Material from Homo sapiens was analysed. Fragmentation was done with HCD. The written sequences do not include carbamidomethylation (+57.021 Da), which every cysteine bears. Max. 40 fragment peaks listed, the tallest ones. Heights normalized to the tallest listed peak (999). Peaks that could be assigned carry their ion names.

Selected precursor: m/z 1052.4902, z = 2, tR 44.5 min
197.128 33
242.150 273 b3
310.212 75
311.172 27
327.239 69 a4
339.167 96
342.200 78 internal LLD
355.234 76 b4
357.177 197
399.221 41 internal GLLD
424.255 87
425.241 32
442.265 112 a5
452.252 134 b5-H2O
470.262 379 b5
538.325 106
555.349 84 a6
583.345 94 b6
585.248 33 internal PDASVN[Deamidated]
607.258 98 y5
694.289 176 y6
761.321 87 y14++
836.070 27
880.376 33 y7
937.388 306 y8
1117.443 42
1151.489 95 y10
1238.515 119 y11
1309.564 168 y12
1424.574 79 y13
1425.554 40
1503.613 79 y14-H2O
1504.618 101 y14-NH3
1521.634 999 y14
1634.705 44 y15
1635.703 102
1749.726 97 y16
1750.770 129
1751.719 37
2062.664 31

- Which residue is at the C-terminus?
  It is lysine (K).

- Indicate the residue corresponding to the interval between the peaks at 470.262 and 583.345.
  Difference 113.083, in line with leucine or isoleucine (L/I) (residue mass 113.084).

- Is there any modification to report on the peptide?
  Yes, this peptide has deamidation on N12.

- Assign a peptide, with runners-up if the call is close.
  AGLLDLPDASVN[Deamidated]GWSSDEEK [firm]

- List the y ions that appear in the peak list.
  y5, y6, y7, y8, y10, y11, y12, y13, y14, y15 and y16.

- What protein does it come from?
  V-type proton ATPase 116 kDa subunit a 3 (TCIRG1, Q13488), residues 676 to 695.

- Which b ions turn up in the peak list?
  b3, b4, b5 and b6.